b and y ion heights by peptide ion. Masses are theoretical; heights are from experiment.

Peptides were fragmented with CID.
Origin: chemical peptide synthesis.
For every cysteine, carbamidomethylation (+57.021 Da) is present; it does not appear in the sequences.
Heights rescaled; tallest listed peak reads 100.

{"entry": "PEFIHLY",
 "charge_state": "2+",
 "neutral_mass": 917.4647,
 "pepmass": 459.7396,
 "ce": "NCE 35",
 "peaks": [[182.0812, 16, "y1"], [227.1026, 32, "b2"], [295.1652, 41, "y2"], [312.6606, 86, "b5++"], [346.6920, 4, "y5++"], [369.2027, 92, "b6++"], [374.1711, 15, "b3"], [432.2242, 21, "y3"], [487.2551, 9, "b4"], [545.3082, 10, "y4"], [624.3140, 100, "b5"], [692.3766, 79, "y5"], [737.3981, 20, "b6"], [821.4192, 20, "y6"]]}

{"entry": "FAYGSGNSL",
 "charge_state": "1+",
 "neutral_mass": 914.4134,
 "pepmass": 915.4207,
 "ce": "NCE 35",
 "peaks": [[439.1976, 1, "b4"], [477.2303, 7, "y5"], [526.2296, 6, "b5"], [534.2518, 24, "y6"], [583.2511, 5, "b6"], [697.3151, 100, "y7"], [768.3522, 3, "y8"], [784.3260, 30, "b8"]]}

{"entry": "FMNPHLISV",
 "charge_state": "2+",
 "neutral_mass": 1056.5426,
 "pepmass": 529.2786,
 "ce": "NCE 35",
 "peaks": [[205.1183, 24, "y2"], [279.1162, 12, "b2"], [314.1390, 2, "b5++"], [318.2024, 2, "y3"], [370.6811, 2, "b6++"], [393.1591, 12, "b3"], [427.2231, 27, "b7++"], [431.2864, 5, "y4"], [455.7444, 15, "y8++"], [470.7391, 100, "b8++"], [490.2119, 12, "b4"], [568.3453, 12, "y5"], [665.3981, 15, "y6"], [740.3549, 5, "b6"], [779.4410, 41, "y7"], [853.4389, 61, "b7"], [910.4815, 5, "y8"], [940.4709, 15, "b8"]]}